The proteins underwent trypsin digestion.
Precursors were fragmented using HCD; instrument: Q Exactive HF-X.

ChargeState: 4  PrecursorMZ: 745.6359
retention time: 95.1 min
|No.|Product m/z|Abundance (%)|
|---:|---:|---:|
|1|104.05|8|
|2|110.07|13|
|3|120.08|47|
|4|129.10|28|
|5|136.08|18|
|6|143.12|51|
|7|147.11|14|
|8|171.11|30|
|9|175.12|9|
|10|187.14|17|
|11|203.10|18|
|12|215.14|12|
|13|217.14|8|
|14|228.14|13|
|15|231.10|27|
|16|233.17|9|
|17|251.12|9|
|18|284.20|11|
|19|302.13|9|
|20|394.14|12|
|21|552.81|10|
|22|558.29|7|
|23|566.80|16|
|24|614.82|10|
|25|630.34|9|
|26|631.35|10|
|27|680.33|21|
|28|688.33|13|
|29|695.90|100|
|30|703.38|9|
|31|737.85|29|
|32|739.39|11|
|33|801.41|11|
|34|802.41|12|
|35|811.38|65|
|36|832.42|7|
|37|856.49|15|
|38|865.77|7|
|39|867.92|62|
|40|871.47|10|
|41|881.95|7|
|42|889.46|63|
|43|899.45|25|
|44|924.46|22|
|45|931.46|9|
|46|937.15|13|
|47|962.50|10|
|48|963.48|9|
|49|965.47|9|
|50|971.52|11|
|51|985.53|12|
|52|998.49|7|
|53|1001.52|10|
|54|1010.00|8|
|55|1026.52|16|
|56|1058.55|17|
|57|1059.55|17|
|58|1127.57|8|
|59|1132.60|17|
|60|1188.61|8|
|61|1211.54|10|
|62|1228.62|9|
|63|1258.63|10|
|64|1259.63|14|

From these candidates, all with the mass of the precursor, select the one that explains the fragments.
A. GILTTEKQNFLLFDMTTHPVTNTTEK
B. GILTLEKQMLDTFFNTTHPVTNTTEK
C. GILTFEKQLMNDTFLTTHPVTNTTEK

A, peptide GILTTEKQNFLLFDMTTHPVTNTTEK. Matched b and y fragment ions: 19 for A, 11 for B and 11 for C.

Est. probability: 99%
Annotated peaks: y1 = 147.11, y8 = 889.46, y9 = 1026.52, y10 = 1127.57, y11 = 1228.62, y11++ = 614.82, y12++ = 680.33, y13++ = 737.85, y14++ = 811.38, y15++ = 867.92, y16++ = 924.46, y22+++ = 865.77, y23+++ = 899.45, y24+++ = 937.15, b2 = 171.11, b3 = 284.20, b9 = 985.53, b10 = 1132.60, b10++ = 566.80, y1-H2O = 129.10, b10-NH3++ = 558.29, a2 = 143.12, LT-CO internal = 187.14, TT internal = 203.10, LT internal = 215.14, TE internal = 231.10, FDM internal = 394.14, Imm-M = 104.05, Imm-H = 110.07, Imm-F = 120.08